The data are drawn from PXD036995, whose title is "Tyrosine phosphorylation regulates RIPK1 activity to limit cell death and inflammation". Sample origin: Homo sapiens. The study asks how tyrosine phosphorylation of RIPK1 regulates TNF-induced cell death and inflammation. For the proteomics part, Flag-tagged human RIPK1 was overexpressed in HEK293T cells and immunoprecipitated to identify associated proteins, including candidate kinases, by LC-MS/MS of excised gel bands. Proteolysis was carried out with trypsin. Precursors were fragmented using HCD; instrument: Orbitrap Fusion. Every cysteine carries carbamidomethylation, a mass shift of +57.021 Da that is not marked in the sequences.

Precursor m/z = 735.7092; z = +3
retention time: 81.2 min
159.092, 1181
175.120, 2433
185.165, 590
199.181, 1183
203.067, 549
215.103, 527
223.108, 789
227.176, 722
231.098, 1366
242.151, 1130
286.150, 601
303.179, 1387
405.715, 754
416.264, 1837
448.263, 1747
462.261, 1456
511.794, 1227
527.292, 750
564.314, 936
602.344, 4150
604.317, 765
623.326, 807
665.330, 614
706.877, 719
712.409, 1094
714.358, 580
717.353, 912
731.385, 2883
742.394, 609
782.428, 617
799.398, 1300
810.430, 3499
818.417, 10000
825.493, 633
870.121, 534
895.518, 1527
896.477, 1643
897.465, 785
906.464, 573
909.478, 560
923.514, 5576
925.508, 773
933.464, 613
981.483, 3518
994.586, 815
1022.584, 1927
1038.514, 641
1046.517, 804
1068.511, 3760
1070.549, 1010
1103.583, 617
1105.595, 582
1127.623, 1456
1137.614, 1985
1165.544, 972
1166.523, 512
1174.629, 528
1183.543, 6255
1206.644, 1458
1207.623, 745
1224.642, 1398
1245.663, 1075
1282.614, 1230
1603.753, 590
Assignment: LQERPWLVDSYSEWLQR
Estimated confidence: 0.99
Runners-up: none found
Modified residues: none; Neutral mass: 2204.106 Da; Order not fixed by the main ion series: E3-R4, P5-W6
Annotation:
159.092, 1181 W immonium
175.120, 2433 y1
185.165, 590 none
199.181, 1183 none
203.067, 549 int. DS
215.103, 527 int. VD
223.108, 789 none
227.176, 722 none
231.098, 1366 none
242.151, 1130 b2
286.150, 601 y2-NH3
303.179, 1387 y2
405.715, 754 b6(2+)
416.264, 1837 y3
448.263, 1747 none
462.261, 1456 b7(2+)
511.794, 1227 b8(2+)
527.292, 750 b4
564.314, 936 none
602.344, 4150 y4
604.317, 765 b10-NH3(2+)
623.326, 807 none
665.330, 614 none
706.877, 719 none
712.409, 1094 none
714.358, 580 y5-NH3
717.353, 912 none
731.385, 2883 y5
742.394, 609 none
782.428, 617 none
799.398, 1300 none
810.430, 3499 b6
818.417, 10000 y6
825.493, 633 none
870.121, 534 none
895.518, 1527 a7
896.477, 1643 none
897.465, 785 none
906.464, 573 none
909.478, 560 none
923.514, 5576 b7
925.508, 773 none
933.464, 613 none
981.483, 3518 y7
994.586, 815 a8
1022.584, 1927 b8
1038.514, 641 none
1046.517, 804 y16(2+)
1068.511, 3760 y8
1070.549, 1010 none
1103.583, 617 none
1105.595, 582 none
1127.623, 1456 none
1137.614, 1985 b9
1165.544, 972 y9-H2O
1166.523, 512 y9-NH3
1174.629, 528 none
1183.543, 6255 y9
1206.644, 1458 none
1207.623, 745 b10-NH3
1224.642, 1398 b10
1245.663, 1075 none
1282.614, 1230 y10
1603.753, 590 none